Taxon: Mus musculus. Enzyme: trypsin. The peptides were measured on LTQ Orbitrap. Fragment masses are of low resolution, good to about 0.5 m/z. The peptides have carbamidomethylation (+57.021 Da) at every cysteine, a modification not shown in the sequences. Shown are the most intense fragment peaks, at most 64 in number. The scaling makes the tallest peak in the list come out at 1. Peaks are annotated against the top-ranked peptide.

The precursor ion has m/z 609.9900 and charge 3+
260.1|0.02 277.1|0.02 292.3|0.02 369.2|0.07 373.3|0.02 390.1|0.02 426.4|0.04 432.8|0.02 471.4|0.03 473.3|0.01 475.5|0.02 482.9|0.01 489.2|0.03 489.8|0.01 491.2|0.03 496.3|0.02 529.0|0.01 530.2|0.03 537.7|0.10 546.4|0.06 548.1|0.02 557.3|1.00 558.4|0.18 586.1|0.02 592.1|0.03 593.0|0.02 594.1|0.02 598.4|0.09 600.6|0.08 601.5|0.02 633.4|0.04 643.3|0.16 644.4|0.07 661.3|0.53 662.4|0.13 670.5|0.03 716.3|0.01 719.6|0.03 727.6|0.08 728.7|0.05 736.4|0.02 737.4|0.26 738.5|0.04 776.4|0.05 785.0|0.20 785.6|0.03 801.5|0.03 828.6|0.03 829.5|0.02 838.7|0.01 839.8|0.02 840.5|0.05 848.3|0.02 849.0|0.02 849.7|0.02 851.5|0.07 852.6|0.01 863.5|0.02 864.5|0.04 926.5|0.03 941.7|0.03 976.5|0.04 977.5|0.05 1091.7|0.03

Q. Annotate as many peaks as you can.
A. 260.1: b2; 426.4: y7++; 537.7: b9-H2O++ or b9-NH3++; 546.4: b9++; 661.3: y11++; 737.4: y6; 738.5: y6 13C; 785.0: y13++; 851.5: y7; 852.6: y7 13C; 864.5: b7; 977.5: b8; 1091.7: b9

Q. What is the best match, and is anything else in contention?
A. MQLK[+6.0201]PMEINPEMLNK[+6.0201]
Posterior probability: 99%
Other contenders: n/a